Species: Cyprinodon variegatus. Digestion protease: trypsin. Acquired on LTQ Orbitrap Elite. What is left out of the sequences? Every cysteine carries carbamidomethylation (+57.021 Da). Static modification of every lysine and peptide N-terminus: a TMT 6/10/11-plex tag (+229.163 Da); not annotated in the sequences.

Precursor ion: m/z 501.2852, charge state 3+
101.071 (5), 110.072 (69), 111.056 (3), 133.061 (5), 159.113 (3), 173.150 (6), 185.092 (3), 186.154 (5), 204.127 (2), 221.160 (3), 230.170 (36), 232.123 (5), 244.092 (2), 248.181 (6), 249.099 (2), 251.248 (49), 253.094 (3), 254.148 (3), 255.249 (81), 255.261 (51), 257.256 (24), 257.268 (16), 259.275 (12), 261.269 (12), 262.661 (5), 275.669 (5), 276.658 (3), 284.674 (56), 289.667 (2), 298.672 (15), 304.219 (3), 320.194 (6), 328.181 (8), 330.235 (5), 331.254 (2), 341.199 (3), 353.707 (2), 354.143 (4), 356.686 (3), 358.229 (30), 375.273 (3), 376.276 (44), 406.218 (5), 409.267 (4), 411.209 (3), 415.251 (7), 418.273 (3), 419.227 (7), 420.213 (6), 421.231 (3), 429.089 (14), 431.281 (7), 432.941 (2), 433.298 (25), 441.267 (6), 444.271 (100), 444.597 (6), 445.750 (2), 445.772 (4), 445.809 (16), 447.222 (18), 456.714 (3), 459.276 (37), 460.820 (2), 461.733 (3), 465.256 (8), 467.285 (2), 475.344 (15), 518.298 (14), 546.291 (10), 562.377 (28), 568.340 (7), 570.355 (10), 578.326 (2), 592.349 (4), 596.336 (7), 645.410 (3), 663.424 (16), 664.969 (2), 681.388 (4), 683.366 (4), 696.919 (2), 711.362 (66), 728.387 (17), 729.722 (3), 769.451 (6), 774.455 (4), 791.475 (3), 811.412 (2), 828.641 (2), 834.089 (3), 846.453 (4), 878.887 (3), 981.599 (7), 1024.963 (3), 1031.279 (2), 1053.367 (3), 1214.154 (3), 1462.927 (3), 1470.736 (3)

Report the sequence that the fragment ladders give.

A precursor at m/z 501.2852 with charge 3+ means a neutral mass of 1500.834 Da.

y ions, from the C-terminus, starting at water plus a proton (19.018):
y1 376.276: +357.258 = K(+229.16)
y2 475.344: +99.068 = V
y3 562.377: +87.033 = S
y4 663.424: +101.047 = T
y5 791.475: +128.051 = Q
Subtracting the last y ion from MH+: 710.37 = residues left unassigned

From a start of one proton (1.007), the b ions read from the N-terminal end:
b1 358.229: +357.222 = Q with the terminal +229.16
b2 459.276: +101.047 = T
b3 596.336: +137.060 = H
b4 711.362: +115.026 = D

With a calculated mass of 1500.830 Da, QTHDQTSVK is the matched peptide.

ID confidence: very high
Peak annotations:
imm. Q	101.07
imm. H	110.07
cleaved tag	230.17
b3-H2O(2+)	289.67
b3(2+)	298.67
a1	330.24
int. THD	354.14
b1	358.23
y1	376.28
b5-H2O(2+)	411.21
b5(2+)	420.21
a2	431.28
b2-H2O	441.27
b2	459.28
b6-H2O(2+)	461.73
y2	475.34
y3	562.38
a3	568.34
b3-H2O	578.33
b3	596.34
y4-H2O	645.41
y4	663.42
a4	683.37
b4	711.36
y5-NH3	774.46
y5	791.48